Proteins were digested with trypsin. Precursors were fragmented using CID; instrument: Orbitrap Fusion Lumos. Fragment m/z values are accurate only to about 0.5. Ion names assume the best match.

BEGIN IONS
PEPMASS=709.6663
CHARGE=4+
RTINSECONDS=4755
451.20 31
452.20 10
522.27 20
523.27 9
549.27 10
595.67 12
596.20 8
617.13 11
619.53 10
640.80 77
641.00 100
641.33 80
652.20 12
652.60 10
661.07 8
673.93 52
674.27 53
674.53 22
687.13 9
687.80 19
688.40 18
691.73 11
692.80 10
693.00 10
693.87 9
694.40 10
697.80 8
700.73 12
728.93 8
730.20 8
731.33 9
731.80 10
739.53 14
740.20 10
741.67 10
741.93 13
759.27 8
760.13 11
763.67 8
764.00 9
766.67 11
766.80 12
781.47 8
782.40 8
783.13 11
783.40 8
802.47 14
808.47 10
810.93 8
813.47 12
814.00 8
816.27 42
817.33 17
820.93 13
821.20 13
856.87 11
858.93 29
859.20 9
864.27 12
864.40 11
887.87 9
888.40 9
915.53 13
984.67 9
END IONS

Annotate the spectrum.
674.27 is y10^2+, 816.27 is y8, 688.40 is y6, 817.33 is y8 M+1, 915.53 is y9, 759.27 is y7

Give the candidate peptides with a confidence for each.
[+304.2071]-QLVDTTVELANK[+304.2071]VGAAEIISR
Estimated confidence: very strong, 99%
Other candidates: none found

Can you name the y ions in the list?
y6, y7, y8, y9 and y10.

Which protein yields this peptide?
Splicing factor 3B subunit 1 (SF3B1, O75533), residues 832 to 852.